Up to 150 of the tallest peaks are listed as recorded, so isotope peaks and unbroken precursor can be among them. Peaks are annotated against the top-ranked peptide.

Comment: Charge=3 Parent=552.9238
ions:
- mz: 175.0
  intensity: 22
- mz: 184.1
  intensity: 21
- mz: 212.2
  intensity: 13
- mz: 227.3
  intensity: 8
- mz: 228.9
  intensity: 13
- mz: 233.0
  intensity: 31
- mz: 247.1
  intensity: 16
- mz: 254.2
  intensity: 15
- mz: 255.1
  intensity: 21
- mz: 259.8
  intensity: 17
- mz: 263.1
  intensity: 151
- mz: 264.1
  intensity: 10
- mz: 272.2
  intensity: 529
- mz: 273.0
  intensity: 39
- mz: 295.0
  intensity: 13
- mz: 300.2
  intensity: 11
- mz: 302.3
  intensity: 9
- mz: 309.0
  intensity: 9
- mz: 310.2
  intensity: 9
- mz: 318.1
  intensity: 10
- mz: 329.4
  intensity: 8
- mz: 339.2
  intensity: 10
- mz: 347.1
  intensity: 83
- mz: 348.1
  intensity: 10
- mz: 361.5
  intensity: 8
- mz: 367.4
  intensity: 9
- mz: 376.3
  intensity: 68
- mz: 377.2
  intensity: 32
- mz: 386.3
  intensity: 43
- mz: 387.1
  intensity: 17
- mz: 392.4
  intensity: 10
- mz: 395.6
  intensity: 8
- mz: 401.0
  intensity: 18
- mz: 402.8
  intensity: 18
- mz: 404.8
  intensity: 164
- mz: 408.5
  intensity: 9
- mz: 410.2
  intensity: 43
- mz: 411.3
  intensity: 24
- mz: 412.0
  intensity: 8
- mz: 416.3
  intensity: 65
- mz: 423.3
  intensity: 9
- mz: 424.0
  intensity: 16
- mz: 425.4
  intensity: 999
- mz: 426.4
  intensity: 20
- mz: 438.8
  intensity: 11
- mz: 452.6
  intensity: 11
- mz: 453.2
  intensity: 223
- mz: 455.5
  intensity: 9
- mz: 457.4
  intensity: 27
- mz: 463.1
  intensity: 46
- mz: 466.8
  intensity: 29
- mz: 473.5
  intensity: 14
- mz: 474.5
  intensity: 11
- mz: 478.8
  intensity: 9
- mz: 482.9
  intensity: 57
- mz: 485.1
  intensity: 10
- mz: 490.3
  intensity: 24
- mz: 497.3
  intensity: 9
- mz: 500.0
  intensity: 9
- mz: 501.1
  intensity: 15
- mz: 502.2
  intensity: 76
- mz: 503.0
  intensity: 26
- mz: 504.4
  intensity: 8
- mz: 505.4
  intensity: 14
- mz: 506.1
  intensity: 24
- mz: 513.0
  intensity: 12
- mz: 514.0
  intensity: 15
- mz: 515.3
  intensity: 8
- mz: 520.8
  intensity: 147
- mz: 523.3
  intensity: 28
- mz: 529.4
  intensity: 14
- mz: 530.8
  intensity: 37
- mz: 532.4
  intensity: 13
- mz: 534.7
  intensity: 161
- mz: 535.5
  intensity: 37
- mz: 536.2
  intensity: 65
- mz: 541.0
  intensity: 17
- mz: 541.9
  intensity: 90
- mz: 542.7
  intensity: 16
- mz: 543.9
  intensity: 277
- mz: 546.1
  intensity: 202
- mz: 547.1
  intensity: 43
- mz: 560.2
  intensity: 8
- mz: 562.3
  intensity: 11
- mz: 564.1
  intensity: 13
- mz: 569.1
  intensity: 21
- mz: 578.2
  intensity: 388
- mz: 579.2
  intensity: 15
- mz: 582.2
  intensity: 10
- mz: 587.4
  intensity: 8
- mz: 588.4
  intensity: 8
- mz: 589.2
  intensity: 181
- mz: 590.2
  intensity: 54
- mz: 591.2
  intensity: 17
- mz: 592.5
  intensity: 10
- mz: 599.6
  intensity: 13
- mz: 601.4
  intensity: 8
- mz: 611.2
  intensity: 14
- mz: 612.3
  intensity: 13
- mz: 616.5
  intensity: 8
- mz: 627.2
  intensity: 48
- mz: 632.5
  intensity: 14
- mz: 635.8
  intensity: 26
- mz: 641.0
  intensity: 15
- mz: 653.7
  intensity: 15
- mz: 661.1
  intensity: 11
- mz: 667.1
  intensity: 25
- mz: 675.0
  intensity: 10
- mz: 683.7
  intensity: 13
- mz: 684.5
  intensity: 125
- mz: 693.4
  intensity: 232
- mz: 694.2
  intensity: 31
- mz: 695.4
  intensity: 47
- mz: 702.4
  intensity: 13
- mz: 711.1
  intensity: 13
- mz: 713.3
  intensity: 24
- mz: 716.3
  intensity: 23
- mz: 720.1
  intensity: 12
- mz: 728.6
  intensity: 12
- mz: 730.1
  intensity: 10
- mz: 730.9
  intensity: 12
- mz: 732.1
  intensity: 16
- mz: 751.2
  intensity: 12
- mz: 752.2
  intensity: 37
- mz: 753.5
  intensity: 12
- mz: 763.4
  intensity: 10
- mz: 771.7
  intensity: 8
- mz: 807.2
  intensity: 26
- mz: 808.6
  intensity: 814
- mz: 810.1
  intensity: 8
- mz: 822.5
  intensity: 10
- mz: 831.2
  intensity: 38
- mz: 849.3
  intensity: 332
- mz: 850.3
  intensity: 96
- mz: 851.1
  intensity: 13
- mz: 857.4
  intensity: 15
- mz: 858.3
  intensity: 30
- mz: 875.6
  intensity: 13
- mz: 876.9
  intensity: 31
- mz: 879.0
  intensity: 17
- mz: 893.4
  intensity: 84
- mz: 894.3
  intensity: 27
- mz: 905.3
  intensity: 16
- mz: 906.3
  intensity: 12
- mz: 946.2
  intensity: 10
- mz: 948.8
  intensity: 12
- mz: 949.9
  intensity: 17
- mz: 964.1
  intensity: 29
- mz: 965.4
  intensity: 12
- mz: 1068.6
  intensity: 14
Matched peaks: 175.0 -> y1, 272.2 -> y2, 347.1 -> b4^2, 386.3 -> b2, 404.8 -> b5^2, 425.4 -> y7^2, 453.2 -> b6^2, 482.9 -> y8^2, 502.2 -> y4, 534.7 -> b7^2, 546.1 -> b3, 547.1 -> b3 iso1, 578.2 -> b8^2, 589.2 -> y5, 590.2 -> y5 iso1, 635.8 -> b9^2, 684.5 -> b10-H2O^2, 693.4 -> b4 or b10^2, 752.2 -> y6, 808.6 -> b5, 849.3 -> y7, 850.3 -> y7 iso1
Best hit: [TMT6plex]-VGC[Carbamidomethyl]FDPYSDDPR - very high
Theoretical neutral mass: 1655.7453 Da; Precursor error: +2.6 ppm; Matched intensity: 63%; Backbone bonds with an ion: 10 of 11; From protein: Lethal(2) giant larvae protein homolog 1 (LLGL1, Q15334); Measured neutral mass: 1655.750 Da; Stretches of unproven order: V1-G2

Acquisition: The biological material was derived from Homo sapiens. Conditions of this sample: material: cells (streptavidin-enriched proximity-labeled proteins); genotype: doxycycline-inducible AT1R-APEX overexpression; extract: biotin-streptavidin enrichment; method: TMT multiplexed labeling, Orbitrap. Digestion of the proteins employed trypsin. The fragmentation method was CID. Fragment masses are of low resolution, good to about 0.5 m/z.